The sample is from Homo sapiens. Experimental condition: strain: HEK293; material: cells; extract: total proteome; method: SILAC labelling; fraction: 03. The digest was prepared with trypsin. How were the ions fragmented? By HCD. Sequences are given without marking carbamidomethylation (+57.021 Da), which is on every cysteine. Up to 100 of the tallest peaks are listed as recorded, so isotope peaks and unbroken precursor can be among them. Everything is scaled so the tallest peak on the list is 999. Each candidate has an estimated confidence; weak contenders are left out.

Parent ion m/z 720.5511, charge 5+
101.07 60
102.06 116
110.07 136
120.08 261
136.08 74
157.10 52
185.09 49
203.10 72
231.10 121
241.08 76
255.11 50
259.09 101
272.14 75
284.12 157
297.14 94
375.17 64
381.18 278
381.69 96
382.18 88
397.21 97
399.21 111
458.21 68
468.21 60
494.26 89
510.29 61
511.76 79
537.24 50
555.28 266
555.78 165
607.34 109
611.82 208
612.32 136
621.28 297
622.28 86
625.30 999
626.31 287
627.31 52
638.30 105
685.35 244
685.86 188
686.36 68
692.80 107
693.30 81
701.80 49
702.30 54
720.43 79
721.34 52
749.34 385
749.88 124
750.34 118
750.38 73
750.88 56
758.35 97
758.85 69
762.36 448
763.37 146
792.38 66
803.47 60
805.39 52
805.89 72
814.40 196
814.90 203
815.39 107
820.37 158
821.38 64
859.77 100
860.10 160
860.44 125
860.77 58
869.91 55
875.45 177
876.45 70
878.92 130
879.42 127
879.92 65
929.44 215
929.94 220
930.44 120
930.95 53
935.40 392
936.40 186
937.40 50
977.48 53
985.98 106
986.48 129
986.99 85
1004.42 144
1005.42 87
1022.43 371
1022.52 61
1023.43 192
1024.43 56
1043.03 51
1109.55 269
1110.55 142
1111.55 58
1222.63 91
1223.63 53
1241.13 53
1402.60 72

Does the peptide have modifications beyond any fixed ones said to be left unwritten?
No, there is none to report.

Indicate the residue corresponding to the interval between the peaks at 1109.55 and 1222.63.
The residue matching the gap of 113.08 is leucine or isoleucine (L/I), residue mass 113.08.

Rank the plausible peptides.
DRWYQADSPPADLLLTEEEFLSFLHPEHSR [99%]

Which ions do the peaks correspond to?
{"101.07": "imm Q", "102.06": "imm E", "110.07": "imm H", "120.08": "imm F", "136.08": "imm Y", "157.10": "int SP-CO", "185.09": "int SP", "203.10": "int TE-CO", "231.10": "int TE", "241.08": "int EE-H2O", "255.11": "b2-NH3", "259.09": "int EE", "272.14": "b2", "284.12": "int PAD", "375.17": "b5^2", "381.18": "int PPAD", "381.69": "y6^2", "382.18": "int PPAD M+1", "397.21": "int PADL", "399.21": "y3", "458.21": "b3", "468.21": "b7^2", "494.26": "int PPADL", "510.29": "int PADLL", "511.76": "y8^2", "555.28": "y9^2", "555.78": "y9^2 M+1", "607.34": "int PPADLL", "611.82": "y10^2", "612.32": "y10^2 M+1", "621.28": "b4", "622.28": "b4 M+1", "625.30": "y5", "626.31": "y5 M+1", "627.31": "y5 M+2", "685.35": "y11^2", "685.86": "y11^2 M+1", "686.36": "y11^2 M+2", "692.80": "b12-H2O^2", "693.30": "b12-H2O^2 M+1", "701.80": "b12^2", "702.30": "b12^2 M+1", "721.34": "a5", "749.34": "b5", "749.88": "y12^2", "750.34": "b5 M+1", "758.35": "b13^2", "758.85": "b13^2 M+1", "762.36": "y6", "763.37": "y6 M+1", "792.38": "a6", "805.39": "y13-H2O^2", "805.89": "b14-H2O^2", "814.40": "y13^2", "814.90": "y13^2 M+1", "815.39": "y13^2 M+2", "820.37": "b6", "821.38": "b6 M+1", "859.77": "y22^3", "860.10": "y22^3 M+1", "860.44": "y22^3 M+2", "860.77": "y22^3 M+3", "869.91": "y14-H2O^2", "875.45": "y7", "876.45": "y7 M+1", "878.92": "y14^2", "879.42": "y14^2 M+1", "879.92": "y14^2 M+2", "929.44": "y15^2", "929.94": "y15^2 M+1", "930.44": "y15^2 M+2", "930.95": "y15^2 M+3", "935.40": "b7", "936.40": "b7 M+1", "937.40": "b7 M+2", "985.98": "y16^2", "986.48": "y16^2 M+1", "986.99": "y16^2 M+2", "1004.42": "b8-H2O", "1005.42": "b8-H2O M+1", "1022.43": "b8", "1022.52": "y8", "1023.43": "b8 M+1", "1024.43": "b8 M+2", "1109.55": "y9", "1110.55": "y9 M+1", "1111.55": "y9 M+2", "1222.63": "y10", "1223.63": "y10 M+1", "1402.60": "b12"}

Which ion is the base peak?
The ion observed at m/z 625.30 is y5. It represents the last 5 residues (PEHSR), charge 1+.